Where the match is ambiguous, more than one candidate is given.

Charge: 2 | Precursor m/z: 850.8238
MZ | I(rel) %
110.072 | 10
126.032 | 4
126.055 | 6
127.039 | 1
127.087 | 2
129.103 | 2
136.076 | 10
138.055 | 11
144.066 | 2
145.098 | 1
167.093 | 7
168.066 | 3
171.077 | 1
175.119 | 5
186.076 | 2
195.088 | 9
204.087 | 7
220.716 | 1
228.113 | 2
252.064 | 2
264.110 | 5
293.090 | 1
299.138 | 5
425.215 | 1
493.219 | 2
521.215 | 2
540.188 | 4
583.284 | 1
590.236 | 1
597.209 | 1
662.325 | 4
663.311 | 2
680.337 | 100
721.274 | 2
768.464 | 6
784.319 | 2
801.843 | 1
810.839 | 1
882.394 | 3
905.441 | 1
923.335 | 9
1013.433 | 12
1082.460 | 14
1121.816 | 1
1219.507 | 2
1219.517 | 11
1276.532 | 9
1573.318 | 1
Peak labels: 110.072 = H immonium, 136.076 = Y immonium, 167.093 = int GH-CO, 175.119 = y1, 195.088 = int GH, 299.138 = a2, 425.215 = y3, 493.219 = a4, 521.215 = b4, 583.284 = y5, 590.236 = b5-H3PO4, 662.325 = y6-H2O, 663.311 = y6-NH3, 680.337 = y6, 721.274 = b6-H3PO4, 801.843 = parent-H3PO4++, 882.394 = y8, 923.335 = b8-H3PO4, 1013.433 = y9, 1082.460 = y10-H3PO4, 1219.517 = y11-H3PO4, 1276.532 = y12-H3PO4
Proposed peptides:
1) YYGHS(ph)MSDPGTSYR: 0.99
Monoisotopic mass: 1699.6338 Da
Intensity explained: 75%
Backbone bonds with an ion: 7 of 13
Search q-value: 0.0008
From protein: Pyruvate dehydrogenase E1 component subunit alpha (A0A913XX10)
Taxon: Exaiptasia diaphana
Order not shown by the fragments: Y1-H4, S7-D8, G10-T11, S12-Y13

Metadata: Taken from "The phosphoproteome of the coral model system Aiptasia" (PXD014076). Organism: Exaiptasia diaphana. Sample conditions: material: whole anemones; extract: TiO2 phosphopeptide enrichment after high pH fractionation. The protease here was trypsin. The software merged each recognised isotope cluster into one peak at charge 1.